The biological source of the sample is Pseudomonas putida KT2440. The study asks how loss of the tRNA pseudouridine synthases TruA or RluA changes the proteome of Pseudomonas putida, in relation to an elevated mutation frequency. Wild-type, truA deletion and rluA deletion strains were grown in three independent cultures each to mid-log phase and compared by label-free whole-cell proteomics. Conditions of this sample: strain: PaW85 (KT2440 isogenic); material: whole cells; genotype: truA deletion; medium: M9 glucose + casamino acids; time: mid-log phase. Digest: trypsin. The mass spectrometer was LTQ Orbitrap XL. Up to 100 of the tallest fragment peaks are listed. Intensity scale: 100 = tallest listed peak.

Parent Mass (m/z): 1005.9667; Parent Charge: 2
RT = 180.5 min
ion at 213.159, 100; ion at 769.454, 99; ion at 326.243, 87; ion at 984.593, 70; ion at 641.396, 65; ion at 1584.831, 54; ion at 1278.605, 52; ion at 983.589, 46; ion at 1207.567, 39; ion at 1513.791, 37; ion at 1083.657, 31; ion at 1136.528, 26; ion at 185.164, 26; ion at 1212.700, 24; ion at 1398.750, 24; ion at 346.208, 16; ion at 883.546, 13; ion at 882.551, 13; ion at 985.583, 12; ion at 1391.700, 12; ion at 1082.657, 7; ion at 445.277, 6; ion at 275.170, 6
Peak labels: 1136.528 is y_9, 1207.567 is y_10, 1278.605 is y_11, 1391.700 is y_12
Best hit: MLDEMLAANAEQVEQYR
Posterior probability: 90%
PTMs: none; Formula: C84H135N23O30S2; Mass error: +0.1 ppm; Share of listed intensity explained: 15%; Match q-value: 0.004; Species: Pseudomonas putida; Order not shown by the fragments: M1-M5, N9-R17